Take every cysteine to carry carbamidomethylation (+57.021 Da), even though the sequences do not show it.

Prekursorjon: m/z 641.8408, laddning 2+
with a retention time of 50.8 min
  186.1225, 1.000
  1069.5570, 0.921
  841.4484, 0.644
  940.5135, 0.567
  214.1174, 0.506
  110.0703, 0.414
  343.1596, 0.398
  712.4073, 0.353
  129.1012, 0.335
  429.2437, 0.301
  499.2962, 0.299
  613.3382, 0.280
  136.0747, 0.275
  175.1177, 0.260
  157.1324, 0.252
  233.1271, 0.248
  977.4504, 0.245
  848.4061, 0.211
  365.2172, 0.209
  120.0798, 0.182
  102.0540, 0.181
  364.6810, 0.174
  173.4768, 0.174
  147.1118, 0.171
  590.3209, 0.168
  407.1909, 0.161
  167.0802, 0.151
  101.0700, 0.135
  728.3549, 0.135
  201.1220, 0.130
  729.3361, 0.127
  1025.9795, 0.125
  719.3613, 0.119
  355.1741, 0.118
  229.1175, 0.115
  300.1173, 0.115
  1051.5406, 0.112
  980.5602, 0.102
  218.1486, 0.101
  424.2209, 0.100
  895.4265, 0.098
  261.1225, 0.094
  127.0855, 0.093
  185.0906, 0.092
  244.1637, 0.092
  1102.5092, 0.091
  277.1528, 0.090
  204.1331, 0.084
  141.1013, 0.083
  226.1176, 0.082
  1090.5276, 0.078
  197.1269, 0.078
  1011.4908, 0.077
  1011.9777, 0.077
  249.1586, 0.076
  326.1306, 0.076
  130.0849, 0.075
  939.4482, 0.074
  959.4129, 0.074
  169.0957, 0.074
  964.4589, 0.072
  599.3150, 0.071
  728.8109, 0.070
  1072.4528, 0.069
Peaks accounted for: 102.0540 (imm(E)); 175.1177 (y1); 186.1225 (a2); 201.1220 (internal VE-CO); 214.1174 (b2); 229.1175 (internal VE); 326.1306 (b3-NH3); 343.1596 (b3); 424.2209 (b4-H2O); 499.2962 (y5); 613.3382 (y6); 712.4073 (y7); 841.4484 (y8); 940.5135 (y9); 1051.5406 (y10-H2O); 1069.5570 (y10)
Rank 1: NVEVEVNPGGIR
Confidence in the match: 0.99
Not ruled out: -
Modifications: none
Chemical formula: C54H91N17O19
Calculated monoisotopic mass: 1281.6677 Da
Intensity explained: 47%
Backbone bonds with an ion: 7 of 11
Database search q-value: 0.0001
Observed mass: 1281.667 Da
Another precursor seems to contribute: QMEDDRNSLQEQLEEESEAKR (4+, m/z 641.79): 590.3209 (y5); 719.3613 (y6); 848.4061 (y7); 977.4504 (y8); 1090.5276 (y9)

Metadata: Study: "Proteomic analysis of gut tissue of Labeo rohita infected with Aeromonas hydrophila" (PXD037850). Sample: Labeo rohita. The sample: material: intestine tissue; treatment: vehicle (PBS injection); time: 48 hours post infection. Digestion of the proteins employed trypsin. The mass spectrometer used was Orbitrap Fusion, with HCD as the fragmentation method.